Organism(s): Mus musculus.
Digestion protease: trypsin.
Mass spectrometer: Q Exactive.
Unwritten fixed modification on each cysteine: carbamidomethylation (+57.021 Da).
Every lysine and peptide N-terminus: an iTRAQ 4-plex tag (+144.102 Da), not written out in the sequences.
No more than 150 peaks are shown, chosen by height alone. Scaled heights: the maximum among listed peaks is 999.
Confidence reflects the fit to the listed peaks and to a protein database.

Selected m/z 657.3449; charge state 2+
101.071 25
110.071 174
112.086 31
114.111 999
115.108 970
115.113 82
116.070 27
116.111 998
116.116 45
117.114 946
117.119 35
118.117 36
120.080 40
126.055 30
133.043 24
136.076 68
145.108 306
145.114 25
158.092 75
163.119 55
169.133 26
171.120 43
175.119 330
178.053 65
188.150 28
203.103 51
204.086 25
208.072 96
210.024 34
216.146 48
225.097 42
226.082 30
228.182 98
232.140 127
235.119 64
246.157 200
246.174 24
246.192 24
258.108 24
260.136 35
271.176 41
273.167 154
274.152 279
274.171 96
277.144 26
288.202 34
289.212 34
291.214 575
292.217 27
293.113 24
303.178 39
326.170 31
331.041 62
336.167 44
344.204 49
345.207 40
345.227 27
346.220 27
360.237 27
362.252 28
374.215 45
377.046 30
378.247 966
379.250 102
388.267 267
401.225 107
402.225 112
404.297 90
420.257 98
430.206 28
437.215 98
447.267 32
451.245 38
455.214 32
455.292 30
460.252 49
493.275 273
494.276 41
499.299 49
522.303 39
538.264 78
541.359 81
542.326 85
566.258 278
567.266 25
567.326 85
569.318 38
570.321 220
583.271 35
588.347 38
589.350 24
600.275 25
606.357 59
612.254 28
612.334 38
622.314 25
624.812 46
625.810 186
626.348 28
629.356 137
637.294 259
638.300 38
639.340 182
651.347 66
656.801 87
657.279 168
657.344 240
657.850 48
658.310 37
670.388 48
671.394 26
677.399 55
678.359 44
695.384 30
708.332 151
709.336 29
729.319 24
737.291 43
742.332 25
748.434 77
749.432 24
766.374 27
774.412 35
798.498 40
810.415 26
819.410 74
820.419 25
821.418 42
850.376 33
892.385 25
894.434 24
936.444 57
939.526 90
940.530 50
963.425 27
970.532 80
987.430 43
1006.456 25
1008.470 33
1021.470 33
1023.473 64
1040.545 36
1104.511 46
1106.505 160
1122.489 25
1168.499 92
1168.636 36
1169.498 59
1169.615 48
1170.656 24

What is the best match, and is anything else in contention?
EYEAALN(deam)SK - 99%

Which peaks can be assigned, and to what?
mz,ion
291.21,y1
378.25,y2
493.28,y3
606.36,y4
677.40,y5
748.43,y6
1040.55,y8
274.15,b1
437.22,b2
566.26,b3
637.29,b4
708.33,b5
821.42,b6
936.44,b7
1023.47,b8
360.24,y2-H2O
588.35,y4-H2O
1006.46,b8-NH3
246.16,a1
538.26,a3
657.34,prec^2+
136.08,Imm-Y
145.11,tag ion
114.11,reporter ion
115.11,reporter ion
115.11,reporter ion
116.11,reporter ion
116.12,reporter ion
117.11,reporter ion
117.12,reporter ion
118.12,reporter ion 13C
292.22,y1 13C
379.25,y2 13C
494.28,y3 13C
567.27,b3 13C
589.35,y4-H2O 13C
638.30,b4 13C
657.85,prec^2+ 13C
709.34,b5 13C
749.43,y6 13C

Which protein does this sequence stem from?
Lamin-B1 (Lmnb1, P14733), residues 138 to 146.

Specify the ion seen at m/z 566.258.
The peak at m/z 566.258 is b3: the first 3 residues (EYE), charge 1+.

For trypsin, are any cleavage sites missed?
Count: 0.